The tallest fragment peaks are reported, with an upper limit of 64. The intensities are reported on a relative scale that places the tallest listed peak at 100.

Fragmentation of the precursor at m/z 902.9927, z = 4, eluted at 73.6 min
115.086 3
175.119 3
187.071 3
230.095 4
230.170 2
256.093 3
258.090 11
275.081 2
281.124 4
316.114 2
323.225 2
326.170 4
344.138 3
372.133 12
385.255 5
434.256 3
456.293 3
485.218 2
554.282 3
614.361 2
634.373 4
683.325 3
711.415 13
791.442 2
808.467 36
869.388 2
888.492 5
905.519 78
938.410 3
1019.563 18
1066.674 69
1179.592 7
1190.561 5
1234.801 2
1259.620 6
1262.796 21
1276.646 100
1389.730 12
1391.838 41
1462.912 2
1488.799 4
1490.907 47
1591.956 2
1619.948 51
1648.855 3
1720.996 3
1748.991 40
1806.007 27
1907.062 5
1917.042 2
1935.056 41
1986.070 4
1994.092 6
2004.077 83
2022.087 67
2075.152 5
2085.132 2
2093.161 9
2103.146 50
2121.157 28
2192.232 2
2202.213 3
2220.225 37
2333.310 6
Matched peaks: {"175.119": "y1", "187.071": "internal EG", "230.095": "internal PC(+57.02)-CO", "258.090": "internal PC(+57.02)", "275.081": "internal C(+57.02)N", "316.114": "internal EEG", "326.170": "internal PVE", "372.133": "internal PC(+57.02)N", "385.255": "y3", "434.256": "b1", "456.293": "y4", "485.218": "internal LPC(+57.02)N", "554.282": "internal PVEVE", "614.361": "y6", "634.373": "b3", "683.325": "internal PVEVEE", "711.415": "y7", "791.442": "y8-NH3", "808.467": "y8", "888.492": "y9-NH3", "905.519": "y9", "1019.563": "y10", "1066.674": "b4", "1179.592": "y11", "1234.801": "a6", "1259.620": "y12-NH3", "1262.796": "b6", "1276.646": "y12", "1389.730": "y13", "1391.838": "b7", "1462.912": "a8", "1488.799": "y14", "1490.907": "b8", "1591.956": "a9", "1619.948": "b9", "1720.996": "a10", "1748.991": "b10", "1806.007": "b11", "1907.062": "a12", "1917.042": "b12-H2O", "1935.056": "b12", "1994.092": "a13", "2004.077": "b13-H2O", "2022.087": "b13", "2093.161": "a14", "2103.146": "b14-H2O", "2121.157": "b14", "2192.232": "a15", "2202.213": "b15-H2O", "2220.225": "b15", "2333.310": "b16"}
Suggested sequence: (+304.21)-ETVK(+304.21)PVEVEEGESVVLPC(+57.02)NPPPSAAPLR (prob. 0.99)
Chemical formula: C147[13C]14H264N36[15N]4O50S; Error: +0.0 ppm; Explained intensity: 96%; Backbone bonds with an ion: 23 of 27; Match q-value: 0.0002; Observed mass: 3607.942 Da

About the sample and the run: Sample species: Rattus norvegicus. Sample details: material: hippocampus; time: young adult (8 weeks old at start); tmt mix: ethanol gavage and water gavage rats; fraction: 17. Digestion protease: trypsin. The spectra were recorded on Q Exactive HF.